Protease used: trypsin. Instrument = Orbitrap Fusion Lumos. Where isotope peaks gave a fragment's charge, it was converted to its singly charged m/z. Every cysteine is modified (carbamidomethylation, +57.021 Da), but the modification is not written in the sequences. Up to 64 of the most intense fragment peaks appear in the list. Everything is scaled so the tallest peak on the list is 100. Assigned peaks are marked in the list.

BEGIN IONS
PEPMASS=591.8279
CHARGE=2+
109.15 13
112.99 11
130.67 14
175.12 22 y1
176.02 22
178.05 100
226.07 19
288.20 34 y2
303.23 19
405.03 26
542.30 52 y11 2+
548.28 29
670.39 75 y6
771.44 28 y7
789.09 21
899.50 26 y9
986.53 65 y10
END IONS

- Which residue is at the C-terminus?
  R, that is, arginine.

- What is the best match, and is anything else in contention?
  VPSGATPIGDLR
Reliability: 0.99
Next best: -

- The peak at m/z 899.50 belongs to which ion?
  The ion y9 gives the peak at m/z 899.50; it corresponds to the last 9 residues (GATPIGDLR), charge 1+.

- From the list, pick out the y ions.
  y1, y2, y6, y7, y9, y10 and y11.

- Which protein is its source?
  very-long-chain enoyl-CoA reductase (Tecr, Q95R45), residues 23 to 34 (other genes whose proteins hold it: 1).